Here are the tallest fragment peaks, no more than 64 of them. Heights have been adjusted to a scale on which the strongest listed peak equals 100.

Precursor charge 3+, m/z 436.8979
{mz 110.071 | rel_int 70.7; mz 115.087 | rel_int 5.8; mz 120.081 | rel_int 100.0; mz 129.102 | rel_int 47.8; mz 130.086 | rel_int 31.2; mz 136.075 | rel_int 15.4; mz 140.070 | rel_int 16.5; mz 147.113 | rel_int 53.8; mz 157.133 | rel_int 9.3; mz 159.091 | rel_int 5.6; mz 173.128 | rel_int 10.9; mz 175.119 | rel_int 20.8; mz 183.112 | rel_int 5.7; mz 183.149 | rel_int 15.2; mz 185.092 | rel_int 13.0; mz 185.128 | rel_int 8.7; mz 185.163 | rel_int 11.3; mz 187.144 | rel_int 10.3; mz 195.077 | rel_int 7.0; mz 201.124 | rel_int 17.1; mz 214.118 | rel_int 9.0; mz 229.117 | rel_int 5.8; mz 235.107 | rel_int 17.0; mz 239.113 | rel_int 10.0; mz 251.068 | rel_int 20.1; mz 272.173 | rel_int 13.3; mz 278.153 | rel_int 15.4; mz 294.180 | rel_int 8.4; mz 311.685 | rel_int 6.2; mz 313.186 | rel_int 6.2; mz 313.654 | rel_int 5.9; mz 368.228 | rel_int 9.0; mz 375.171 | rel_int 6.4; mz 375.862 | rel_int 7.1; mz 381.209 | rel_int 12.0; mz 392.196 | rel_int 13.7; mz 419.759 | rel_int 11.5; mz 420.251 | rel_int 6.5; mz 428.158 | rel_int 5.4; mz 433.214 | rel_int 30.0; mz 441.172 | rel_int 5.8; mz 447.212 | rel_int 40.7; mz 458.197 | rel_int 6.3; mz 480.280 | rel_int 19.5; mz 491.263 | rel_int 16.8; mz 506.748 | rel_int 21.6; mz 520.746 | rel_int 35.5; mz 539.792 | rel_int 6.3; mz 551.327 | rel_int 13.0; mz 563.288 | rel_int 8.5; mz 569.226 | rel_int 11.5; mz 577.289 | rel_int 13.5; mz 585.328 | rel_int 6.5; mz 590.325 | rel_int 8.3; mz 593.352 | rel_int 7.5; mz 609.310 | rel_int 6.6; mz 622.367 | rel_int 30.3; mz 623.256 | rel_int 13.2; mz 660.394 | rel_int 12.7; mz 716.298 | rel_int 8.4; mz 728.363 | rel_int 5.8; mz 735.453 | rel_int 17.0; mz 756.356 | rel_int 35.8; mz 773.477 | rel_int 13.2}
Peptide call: ETDDILAFTRK (99%)
Elemental formula: C57H93N15O20 | Calculated mass: 1307.6721 Da | Precursor error: -0.2 ppm | Cleavages seen: 6 of 10 | Order not shown by the fragments: D3-I5, F8-R10
Fragment ions: 120.081 is imm(F), 129.102 is y1-H2O, 130.086 is y1-NH3, 147.113 is y1, 311.685 is y5^2+, 368.228 is y6^2+, 539.792 is y9^2+, 551.327 is y4, 590.325 is y10^2+, 622.367 is y5, 735.453 is y6
Likely interfering peptide: THSDQFLVSFK, 3+, precursor 436.89. Ions: 239.113 is b2, 294.180 is y2, 441.172 is b4, 480.280 is y4, 569.226 is b5, 716.298 is b6

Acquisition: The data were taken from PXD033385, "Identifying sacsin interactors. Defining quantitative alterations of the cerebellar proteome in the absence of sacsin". The study's record names Homo sapiens and Mus musculus. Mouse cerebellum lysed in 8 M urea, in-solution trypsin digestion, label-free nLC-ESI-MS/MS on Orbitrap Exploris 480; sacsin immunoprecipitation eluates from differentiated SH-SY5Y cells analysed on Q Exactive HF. Sample details: strain: C57BL/6; material: cerebellum; genotype: wild type; extract: whole tissue lysate (8 M urea); method: Orbitrap Exploris 480. Digest: trypsin. Ion dissociation was performed by HCD.